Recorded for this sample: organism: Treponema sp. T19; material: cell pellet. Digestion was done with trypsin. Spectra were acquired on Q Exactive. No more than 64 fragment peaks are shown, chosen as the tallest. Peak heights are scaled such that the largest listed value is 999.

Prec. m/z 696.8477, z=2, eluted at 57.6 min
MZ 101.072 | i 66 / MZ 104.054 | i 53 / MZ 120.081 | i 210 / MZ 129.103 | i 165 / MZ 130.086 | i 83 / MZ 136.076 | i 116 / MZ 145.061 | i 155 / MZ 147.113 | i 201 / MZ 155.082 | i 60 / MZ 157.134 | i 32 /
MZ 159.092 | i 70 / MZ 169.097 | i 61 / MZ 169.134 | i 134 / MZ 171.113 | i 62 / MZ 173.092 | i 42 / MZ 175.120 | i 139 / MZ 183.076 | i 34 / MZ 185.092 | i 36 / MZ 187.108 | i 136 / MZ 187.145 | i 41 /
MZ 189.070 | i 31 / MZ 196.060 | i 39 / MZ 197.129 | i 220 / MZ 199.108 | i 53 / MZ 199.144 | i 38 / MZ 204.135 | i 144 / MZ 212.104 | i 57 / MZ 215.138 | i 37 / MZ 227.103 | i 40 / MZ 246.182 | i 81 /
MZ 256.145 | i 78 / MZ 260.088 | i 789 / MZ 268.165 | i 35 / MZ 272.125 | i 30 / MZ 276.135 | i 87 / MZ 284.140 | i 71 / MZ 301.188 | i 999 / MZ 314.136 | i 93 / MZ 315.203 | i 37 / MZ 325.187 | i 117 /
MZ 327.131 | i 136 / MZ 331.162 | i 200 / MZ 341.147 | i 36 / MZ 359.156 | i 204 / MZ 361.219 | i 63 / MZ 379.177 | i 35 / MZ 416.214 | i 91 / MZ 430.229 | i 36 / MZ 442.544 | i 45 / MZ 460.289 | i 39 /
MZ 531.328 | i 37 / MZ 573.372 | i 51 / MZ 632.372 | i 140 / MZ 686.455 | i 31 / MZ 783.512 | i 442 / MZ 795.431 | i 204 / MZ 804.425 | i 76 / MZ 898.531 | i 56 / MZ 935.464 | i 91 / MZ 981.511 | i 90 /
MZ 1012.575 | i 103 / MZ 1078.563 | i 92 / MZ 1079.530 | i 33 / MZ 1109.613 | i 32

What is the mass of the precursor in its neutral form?
First m/z − 1.00728, then × 2: 1391.681 Da.

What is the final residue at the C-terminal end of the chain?
Lysine, written K.

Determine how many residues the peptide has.
Number of residues: 14.

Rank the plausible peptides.
SGDVVMGAFIDPGK
Confidence: confident, 99%

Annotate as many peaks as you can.
147.113 (y1) | 204.135 (y2) | 301.188 (y3) | 416.214 (y4) | 804.425 (y8) | 935.464 (y9) | 145.061 (b2) | 260.088 (b3) | 359.156 (b4) | 129.103 (y1-H2O) | 130.086 (y1-NH3) | 187.108 (y2-NH3) | 341.147 (b4-H2O) | 331.162 (a4) | 155.082 (int. PG) | 189.070 (int. MG) | 199.144 (int. VV) | 272.125 (int. GDV) | 276.135 (int. GAF) | 104.054 (immonium M) | 120.081 (immonium F)

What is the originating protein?
Guanylate cyclase domain-containing protein (HMPREF9195_01985, A0AA87TE43, Treponema medium), residues 228 to 241.